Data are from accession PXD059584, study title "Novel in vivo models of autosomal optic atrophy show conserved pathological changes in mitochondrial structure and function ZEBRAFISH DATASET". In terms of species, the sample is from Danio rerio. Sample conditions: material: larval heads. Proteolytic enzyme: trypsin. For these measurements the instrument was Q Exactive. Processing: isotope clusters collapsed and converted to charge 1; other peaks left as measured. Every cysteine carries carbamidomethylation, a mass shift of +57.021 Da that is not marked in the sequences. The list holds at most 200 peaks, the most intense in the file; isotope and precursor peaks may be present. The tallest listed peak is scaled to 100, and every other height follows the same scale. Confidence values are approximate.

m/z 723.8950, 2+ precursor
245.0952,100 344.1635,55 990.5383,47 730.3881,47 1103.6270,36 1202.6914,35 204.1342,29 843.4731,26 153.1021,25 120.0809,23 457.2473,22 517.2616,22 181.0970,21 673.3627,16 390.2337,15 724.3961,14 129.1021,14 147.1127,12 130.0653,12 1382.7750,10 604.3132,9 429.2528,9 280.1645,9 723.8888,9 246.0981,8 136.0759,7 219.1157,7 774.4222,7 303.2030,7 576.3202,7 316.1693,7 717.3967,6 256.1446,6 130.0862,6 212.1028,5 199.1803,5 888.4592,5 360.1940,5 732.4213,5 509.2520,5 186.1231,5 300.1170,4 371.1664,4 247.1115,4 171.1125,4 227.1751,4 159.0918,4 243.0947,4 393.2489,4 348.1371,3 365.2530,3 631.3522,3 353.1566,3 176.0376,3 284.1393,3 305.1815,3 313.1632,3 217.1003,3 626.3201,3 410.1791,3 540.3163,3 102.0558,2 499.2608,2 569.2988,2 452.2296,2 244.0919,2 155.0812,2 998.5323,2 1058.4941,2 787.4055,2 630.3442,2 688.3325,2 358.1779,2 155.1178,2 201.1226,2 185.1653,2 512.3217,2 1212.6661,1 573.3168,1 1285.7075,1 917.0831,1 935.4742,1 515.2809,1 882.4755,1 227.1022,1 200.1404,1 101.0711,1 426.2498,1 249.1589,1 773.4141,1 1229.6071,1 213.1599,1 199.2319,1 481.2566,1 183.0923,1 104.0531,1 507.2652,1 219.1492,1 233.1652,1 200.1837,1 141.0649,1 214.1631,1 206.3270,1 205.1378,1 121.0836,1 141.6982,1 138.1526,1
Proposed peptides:
1. PM[+15.9949]VLFLGPWSVGK | tentative, 60%
2. P[+15.9949]MVLFLGPWSVGK | tentative, 40%
Assigned peaks (best match): 147.1127 y1, 204.1342 y2, 303.2030 y3, 390.2337 y4, 673.3627 y6, 730.3881 y7, 843.4731 y8, 990.5383 y9, 1103.6270 y10, 1202.6914 y11, 245.0952 b2, 344.1635 b3, 457.2473 b4, 604.3132 b5, 717.3967 b6, 774.4222 b7, 129.1021 y1-H2O, 130.0862 y1-NH3, 186.1231 y2-H2O, 181.0970 b2-CH4SO, 280.1645 b3-CH4SO, 393.2489 b4-CH4SO, 540.3163 b5-CH4SO, 217.1003 a2, 316.1693 a3, 429.2528 a4, 576.3202 a5, 723.8888 prec 2+, 155.0812 int. GP, 171.1125 int. LG, 185.1653 int. VL-CO, 213.1599 int. VL, 219.1157 int. M[+15.9949]V-CO, 247.1115 int. M[+15.9949]V, 256.1446 int. PW-CO, 284.1393 int. PW, 360.1940 int. M[+15.9949]VL, 507.2652 int. M[+15.9949]VLF, 104.0531 immonium M, 120.0809 immonium F, 159.0918 immonium W, 121.0836 immonium F M+1, 205.1378 y2 M+1, 246.0981 b2 M+1, 724.3961 prec 2+ M+1